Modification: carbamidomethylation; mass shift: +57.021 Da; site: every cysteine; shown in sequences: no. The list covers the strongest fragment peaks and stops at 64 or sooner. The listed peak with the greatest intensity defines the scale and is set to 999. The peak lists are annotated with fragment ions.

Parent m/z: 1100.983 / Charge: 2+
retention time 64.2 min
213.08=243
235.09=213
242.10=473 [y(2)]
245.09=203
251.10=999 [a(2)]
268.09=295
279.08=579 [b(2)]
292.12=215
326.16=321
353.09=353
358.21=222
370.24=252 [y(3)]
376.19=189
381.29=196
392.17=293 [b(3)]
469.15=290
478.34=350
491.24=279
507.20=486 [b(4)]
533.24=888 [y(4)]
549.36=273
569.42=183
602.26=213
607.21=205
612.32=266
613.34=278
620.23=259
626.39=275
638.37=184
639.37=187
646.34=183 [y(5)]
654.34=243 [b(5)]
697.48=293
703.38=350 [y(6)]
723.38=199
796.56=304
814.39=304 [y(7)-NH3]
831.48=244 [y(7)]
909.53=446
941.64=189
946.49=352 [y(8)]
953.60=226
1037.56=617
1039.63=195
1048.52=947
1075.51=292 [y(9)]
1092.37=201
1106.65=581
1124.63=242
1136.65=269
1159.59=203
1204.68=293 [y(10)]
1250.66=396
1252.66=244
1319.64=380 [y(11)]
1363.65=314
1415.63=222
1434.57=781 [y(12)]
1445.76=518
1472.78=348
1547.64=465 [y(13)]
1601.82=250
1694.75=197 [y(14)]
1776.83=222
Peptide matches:
- DYLDFLDDEEDQGIYQSK(+8) [0.99]
PTMs: a heavy SILAC label on K18 | Chemical formula: C90[13C]6H137N19[15N]2O38 | Backbone bonds with an ion: 15 of 17 | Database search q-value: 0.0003 | Protein: DNA replication licensing factor MCM3 (MCM3, P25205) | Position in protein: 18-35 | Organism: Homo sapiens | Neutral mass: 2199.951 Da

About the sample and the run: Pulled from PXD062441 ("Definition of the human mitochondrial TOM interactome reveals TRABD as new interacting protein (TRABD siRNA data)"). The material is from Homo sapiens. Recorded for this sample: strain: HEK293 Flp-In T-REx; material: whole cell lysate; medium: SILAC DMEM high glucose with 10% dialyzed FBS; time: 72 h after siRNA transfection; silac mix: TRABD siRNA versus non-targeting siRNA. Peptides were generated by digestion with trypsin. Instrument = Orbitrap Ascend; fragmentation = HCD. Fragment m/z values are accurate only to about 0.5.